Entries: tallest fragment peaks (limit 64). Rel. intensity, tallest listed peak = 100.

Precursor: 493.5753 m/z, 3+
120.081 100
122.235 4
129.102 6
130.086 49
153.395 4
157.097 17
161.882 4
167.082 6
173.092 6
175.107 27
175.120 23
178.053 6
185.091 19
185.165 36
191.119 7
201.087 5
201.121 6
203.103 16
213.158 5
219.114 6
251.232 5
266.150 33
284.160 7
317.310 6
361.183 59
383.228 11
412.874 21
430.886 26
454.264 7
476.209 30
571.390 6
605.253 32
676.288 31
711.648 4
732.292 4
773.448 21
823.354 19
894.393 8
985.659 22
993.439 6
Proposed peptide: TTPSVVAFAEDGER [0.99]
Modified residues: none
Chemical formula: C63H99N17O24
Calculated monoisotopic mass: 1477.7049 Da
Precursor error: -0.6 ppm
Share of listed intensity explained: 63%
Bonds covered: 8 of 13
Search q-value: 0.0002
Source protein: Iron-sulfur cluster biogenesis chaperone, mitochondrial (BJF96_g2420, A0A2J8CSB9)
Position in protein: 77-90
Taxon: Verticillium dahliae
Measured neutral mass: 1477.704 Da
Order taken from the database: P3-V6, G12-E13
Matched peaks: F immonium at 120.081, internal AE-CO at 173.092, a2 at 175.107, y1 at 175.120, b2-H2O at 185.091, internal AF-CO at 191.119, internal AE at 201.087, b2 at 203.103, internal AF at 219.114, internal PSV-H2O at 266.150, internal PSV at 284.160, y3 at 361.183, internal PSVV at 383.228, internal PSVVA at 454.264, y4 at 476.209, y5 at 605.253, y6 at 676.288, y7 at 823.354, y8 at 894.393

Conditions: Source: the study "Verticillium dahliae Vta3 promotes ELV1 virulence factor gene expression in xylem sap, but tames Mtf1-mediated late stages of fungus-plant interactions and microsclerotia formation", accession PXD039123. The biological material was derived from Verticillium dahliae JR2. Sample conditions: strain: JR2; material: mycelium; medium: potato dextrose medium; time: 5 days growth; extract: GFP-Trap pull-down eluate. The proteins underwent trypsin digestion. Measured on Q Exactive HF. Charge deconvolution was applied to those fragments whose charge was readable.